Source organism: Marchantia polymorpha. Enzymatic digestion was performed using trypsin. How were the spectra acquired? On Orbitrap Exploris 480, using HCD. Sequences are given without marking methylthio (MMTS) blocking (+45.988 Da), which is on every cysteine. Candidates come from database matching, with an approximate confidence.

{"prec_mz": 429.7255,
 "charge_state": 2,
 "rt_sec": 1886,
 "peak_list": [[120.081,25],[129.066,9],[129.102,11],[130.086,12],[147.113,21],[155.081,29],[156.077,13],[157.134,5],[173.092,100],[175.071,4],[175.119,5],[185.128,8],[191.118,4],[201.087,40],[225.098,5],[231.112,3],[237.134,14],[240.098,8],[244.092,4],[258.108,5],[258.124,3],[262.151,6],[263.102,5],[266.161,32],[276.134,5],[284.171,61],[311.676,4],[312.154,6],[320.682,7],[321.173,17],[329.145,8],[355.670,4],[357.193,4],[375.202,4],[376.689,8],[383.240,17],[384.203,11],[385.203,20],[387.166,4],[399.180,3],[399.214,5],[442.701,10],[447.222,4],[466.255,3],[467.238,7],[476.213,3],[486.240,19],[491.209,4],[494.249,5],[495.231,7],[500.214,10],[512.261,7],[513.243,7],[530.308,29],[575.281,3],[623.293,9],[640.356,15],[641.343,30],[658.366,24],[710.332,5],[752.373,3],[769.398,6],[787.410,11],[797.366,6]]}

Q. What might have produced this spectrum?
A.
#1 AEQFVHK (prob. 99%)

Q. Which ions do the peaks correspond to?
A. immonium F 120.081; y1-H2O 129.102; y1-NH3 130.086; y1 147.113; a2 173.092; b2 201.087; VH internal 237.134; EQ-H2O internal 240.098; EQ internal 258.108; y2-H2O 266.161; QF internal 276.134; y2 284.171; y5-NH3^2 321.173; b3 329.145; QFV internal 375.202; y3 383.240; FVH internal 384.203; y6-H2O^2 385.203; b4 476.213; QFVH internal 512.261; y4 530.308; b5 575.281; y5-NH3 641.343; y5 658.366; y6-H2O 769.398; y6 787.410